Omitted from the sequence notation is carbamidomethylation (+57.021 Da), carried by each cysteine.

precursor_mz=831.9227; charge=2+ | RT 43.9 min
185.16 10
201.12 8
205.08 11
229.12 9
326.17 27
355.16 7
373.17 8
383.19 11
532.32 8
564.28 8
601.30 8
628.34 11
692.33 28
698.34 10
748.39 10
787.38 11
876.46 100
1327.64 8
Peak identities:
mz,ion
205.08,y2+ +DA
787.38,y8+
532.32,b5+
748.39,b7+ +TD
876.46,b9+ +GA
201.12,int SL
229.12,int LD
326.17,int PLD
373.17,int LDGS
383.19,int PLDG
564.28,int PHLTD
Best candidate: IAPHLTDGAPLDGSLDA [fairly high, 90%]
PTMs: none
Molecular formula: C72H115N19O26
Intensity explained: 72%
Backbone bonds with an ion: 4 of 16
Observed mass: 1661.831 Da

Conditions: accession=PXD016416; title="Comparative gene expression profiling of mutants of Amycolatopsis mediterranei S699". Sample species: Amycolatopsis mediterranei S699. Recorded for this sample: material: cells. Digestion: trypsin. The data come from Q Exactive.